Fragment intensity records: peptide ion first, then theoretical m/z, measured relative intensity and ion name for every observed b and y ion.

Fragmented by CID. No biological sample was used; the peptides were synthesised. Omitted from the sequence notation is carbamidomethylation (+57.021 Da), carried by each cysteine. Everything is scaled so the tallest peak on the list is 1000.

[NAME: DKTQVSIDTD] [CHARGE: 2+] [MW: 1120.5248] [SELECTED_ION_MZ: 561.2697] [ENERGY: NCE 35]
peak_mz & I & annotation \\
235.092 & 131 & y(2) \\
244.129 & 81 & b(2) \\
330.172 & 20 & b(6)^2 \\
345.177 & 40 & b(3) \\
350.119 & 344 & y(3) \\
386.714 & 232 & b(7)^2 \\
444.227 & 81 & b(8)^2 \\
463.203 & 121 & y(4) \\
473.235 & 192 & b(4) \\
494.751 & 545 & b(9)^2 \\
503.756 & 222 & y(9)^2 \\
550.235 & 1000 & y(5) \\
572.304 & 990 & b(5) \\
649.304 & 252 & y(6) \\
659.336 & 182 & b(6) \\
772.420 & 849 & b(7) \\
777.362 & 61 & y(7) \\
878.410 & 263 & y(8) \\
887.447 & 273 & b(8) \\
988.495 & 111 & b(9) \\

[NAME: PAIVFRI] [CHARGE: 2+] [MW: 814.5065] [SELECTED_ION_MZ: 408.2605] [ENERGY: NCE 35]
peak_mz & I & annotation \\
169.097 & 560 & b(2) \\
282.181 & 300 & b(3) \\
288.203 & 30 & y(2) \\
324.216 & 20 & y(5)^2 \\
342.713 & 200 & b(6)^2 \\
381.250 & 130 & b(4) \\
435.271 & 350 & y(3) \\
528.318 & 20 & b(5) \\
534.340 & 730 & y(4) \\
647.424 & 1000 & y(5) \\
684.419 & 10 & b(6) \\
718.461 & 230 & y(6) \\

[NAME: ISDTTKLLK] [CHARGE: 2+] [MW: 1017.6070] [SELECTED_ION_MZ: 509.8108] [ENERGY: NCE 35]
peak_mz & I & annotation \\
147.113 & 30 & y(1) \\
201.123 & 120 & b(2) \\
260.197 & 50 & y(2) \\
316.150 & 30 & b(3) \\
352.239 & 30 & y(6)^2 \\
373.281 & 60 & y(3) \\
409.753 & 370 & y(7)^2 \\
417.198 & 60 & b(4) \\
436.758 & 20 & b(8)^2 \\
453.269 & 1000 & y(8)^2 \\
501.376 & 280 & y(4) \\
518.246 & 20 & b(5) \\
602.424 & 120 & y(5) \\
646.341 & 30 & b(6) \\
703.471 & 180 & y(6) \\
759.425 & 110 & b(7) \\
818.498 & 440 & y(7) \\
872.509 & 230 & b(8) \\
905.530 & 330 & y(8) \\

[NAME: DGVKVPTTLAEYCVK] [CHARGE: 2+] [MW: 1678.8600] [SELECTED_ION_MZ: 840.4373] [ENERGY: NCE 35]
peak_mz & I & annotation \\
272.124 & 10 & b(3) \\
400.219 & 60 & b(4) \\
499.287 & 260 & b(5) \\
569.275 & 40 & y(4) \\
591.297 & 20 & y(10)^2 \\
596.340 & 10 & b(6) \\
637.835 & 30 & b(12)^2 \\
640.831 & 20 & y(11)^2 \\
697.388 & 10 & b(7) \\
698.318 & 20 & y(5) \\
704.879 & 80 & y(12)^2 \\
754.413 & 20 & y(13)^2 \\
767.385 & 10 & b(14)^2 \\
769.355 & 50 & y(6) \\
782.924 & 320 & y(14)^2 \\
798.436 & 40 & b(8) \\
882.439 & 30 & y(7) \\
911.520 & 20 & b(9) \\
983.487 & 30 & y(8) \\
1084.534 & 20 & y(9) \\
1111.599 & 30 & b(11) \\
1181.587 & 1000 & y(10) \\
1274.663 & 30 & b(12) \\
1280.656 & 170 & y(11) \\
1434.693 & 10 & b(13) \\
1533.762 & 20 & b(14) \\

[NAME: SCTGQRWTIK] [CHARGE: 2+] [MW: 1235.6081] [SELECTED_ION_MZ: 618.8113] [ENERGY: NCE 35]
peak_mz & I & annotation \\
248.070 & 100 & b(2) \\
260.197 & 160 & y(2) \\
349.118 & 30 & b(3) \\
361.245 & 90 & y(3) \\
406.139 & 10 & b(4) \\
416.245 & 10 & y(6)^2 \\
438.693 & 30 & b(7)^2 \\
444.756 & 60 & y(7)^2 \\
489.217 & 110 & b(8)^2 \\
495.280 & 290 & y(8)^2 \\
534.198 & 30 & b(5) \\
545.759 & 130 & b(9)^2 \\
547.324 & 150 & y(4) \\
575.295 & 200 & y(9)^2 \\
690.299 & 200 & b(6) \\
703.425 & 130 & y(5) \\
831.484 & 90 & y(6) \\
876.378 & 190 & b(7) \\
888.505 & 280 & y(7) \\
977.426 & 610 & b(8) \\
989.553 & 370 & y(8) \\
1090.510 & 1000 & b(9) \\

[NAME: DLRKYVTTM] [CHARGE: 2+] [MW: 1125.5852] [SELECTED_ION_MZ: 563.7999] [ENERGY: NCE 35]
peak_mz & I & annotation \\
251.106 & 90 & y(2) \\
352.154 & 20 & y(3) \\
385.219 & 20 & b(3) \\
388.227 & 10 & b(6)^2 \\
438.751 & 50 & b(7)^2 \\
449.744 & 20 & y(7)^2 \\
489.274 & 100 & b(8)^2 \\
506.286 & 1000 & y(8)^2 \\
513.314 & 20 & b(4) \\
676.378 & 30 & b(5) \\
742.380 & 20 & y(6) \\
775.446 & 200 & b(6) \\
876.494 & 90 & b(7) \\
977.541 & 10 & b(8) \\

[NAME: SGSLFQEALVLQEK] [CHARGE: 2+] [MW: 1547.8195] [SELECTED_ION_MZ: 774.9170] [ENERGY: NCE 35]
peak_mz & I & annotation \\
232.093 & 20 & b(3) \\
276.155 & 60 & y(2) \\
345.177 & 40 & b(4) \\
404.214 & 280 & y(3) \\
492.245 & 120 & b(5) \\
517.298 & 1000 & y(4) \\
529.298 & 20 & y(9)^2 \\
602.832 & 110 & y(10)^2 \\
616.366 & 580 & y(5) \\
620.304 & 90 & b(6) \\
659.374 & 50 & y(11)^2 \\
702.890 & 40 & y(12)^2 \\
729.451 & 400 & y(6) \\
731.401 & 130 & y(13)^2 \\
749.346 & 150 & b(7) \\
800.488 & 450 & y(7) \\
820.384 & 130 & b(8) \\
929.530 & 550 & y(8) \\
933.468 & 330 & b(9) \\
1032.536 & 720 & b(10) \\
1057.589 & 690 & y(9) \\
1145.620 & 420 & b(11) \\
1204.657 & 510 & y(10) \\
1273.679 & 130 & b(12) \\
1317.741 & 30 & y(11) \\
1402.721 & 80 & b(13) \\

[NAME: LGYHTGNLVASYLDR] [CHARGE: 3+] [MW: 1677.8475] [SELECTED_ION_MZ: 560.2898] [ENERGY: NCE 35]
peak_mz & I & annotation \\
175.119 & 12 & y(1) \\
283.650 & 38 & y(4)^2 \\
290.146 & 62 & y(2) \\
327.166 & 25 & y(5)^2 \\
362.685 & 125 & y(6)^2 \\
372.177 & 25 & b(7)^2 \\
403.230 & 300 & y(3) \\
412.219 & 50 & y(7)^2 \\
428.719 & 200 & b(8)^2 \\
471.235 & 25 & b(4) \\
478.253 & 913 & b(9)^2 \\
513.772 & 413 & b(10)^2 \\
525.783 & 25 & y(9)^2 \\
554.293 & 75 & y(10)^2 \\
566.293 & 137 & y(4) \\
638.820 & 125 & b(12)^2 \\
653.325 & 462 & y(5) \\
695.362 & 75 & b(13)^2 \\
724.362 & 1000 & y(6) \\
743.347 & 62 & b(7) \\
752.875 & 62 & b(14)^2 \\
783.389 & 62 & y(14)^2 \\
823.431 & 75 & y(7) \\
856.431 & 275 & b(8) \\
955.500 & 137 & b(9) \\
1026.537 & 25 & b(10) \\